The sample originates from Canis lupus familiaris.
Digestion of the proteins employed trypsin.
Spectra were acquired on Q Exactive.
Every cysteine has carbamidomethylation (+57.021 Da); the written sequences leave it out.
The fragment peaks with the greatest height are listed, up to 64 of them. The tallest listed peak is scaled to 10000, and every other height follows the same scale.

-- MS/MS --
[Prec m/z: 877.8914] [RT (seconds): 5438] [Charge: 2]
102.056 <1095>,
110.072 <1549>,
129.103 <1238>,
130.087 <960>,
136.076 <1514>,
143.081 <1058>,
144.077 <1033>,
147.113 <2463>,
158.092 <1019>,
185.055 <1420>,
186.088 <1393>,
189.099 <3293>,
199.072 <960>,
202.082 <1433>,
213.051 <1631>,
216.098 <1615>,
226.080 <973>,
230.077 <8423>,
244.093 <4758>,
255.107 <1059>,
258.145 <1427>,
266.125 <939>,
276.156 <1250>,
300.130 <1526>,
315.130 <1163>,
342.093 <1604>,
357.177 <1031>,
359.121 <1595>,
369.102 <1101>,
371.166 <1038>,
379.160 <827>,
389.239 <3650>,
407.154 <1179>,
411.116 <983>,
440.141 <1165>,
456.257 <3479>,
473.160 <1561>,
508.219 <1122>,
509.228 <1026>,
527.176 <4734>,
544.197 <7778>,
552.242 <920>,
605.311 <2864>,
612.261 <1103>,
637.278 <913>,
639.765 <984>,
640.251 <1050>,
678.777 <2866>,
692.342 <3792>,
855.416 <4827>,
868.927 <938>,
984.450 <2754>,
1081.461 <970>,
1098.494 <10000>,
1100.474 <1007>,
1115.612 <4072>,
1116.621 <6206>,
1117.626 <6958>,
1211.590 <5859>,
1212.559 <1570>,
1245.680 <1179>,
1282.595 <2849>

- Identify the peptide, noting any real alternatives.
  DNENAINEYSSELEK
Certainty: 99%

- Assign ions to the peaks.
  102.06 -> E immonium, 129.10 -> y1-H2O, 130.09 -> y1-NH3, 136.08 -> Y immonium, 147.11 -> y1, 158.09 -> NA-CO internal, 186.09 -> NA internal, 202.08 -> a2, 213.05 -> b2-NH3, 216.10 -> NE-CO internal, 226.08 -> NE-H2O internal, 230.08 -> b2, 244.09 -> NE internal, 258.15 -> y2-H2O, 276.16 -> y2, 315.13 -> ENA internal, 342.09 -> b3-NH3, 357.18 -> INE internal, 359.12 -> b3, 389.24 -> y3, 407.15 -> NEY internal, 473.16 -> b4, 527.18 -> b5-NH3, 544.20 -> b5, 605.31 -> y5, 640.25 -> b6-NH3, 692.34 -> y6, 855.42 -> y7, 984.45 -> y8, 1081.46 -> y9-NH3, 1098.49 -> y9, 1211.59 -> y10, 1282.60 -> y11

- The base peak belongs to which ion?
  The signal at m/z 1098.494 is annotated y9: the last 9 residues (NEYSSELEK), charge 1+.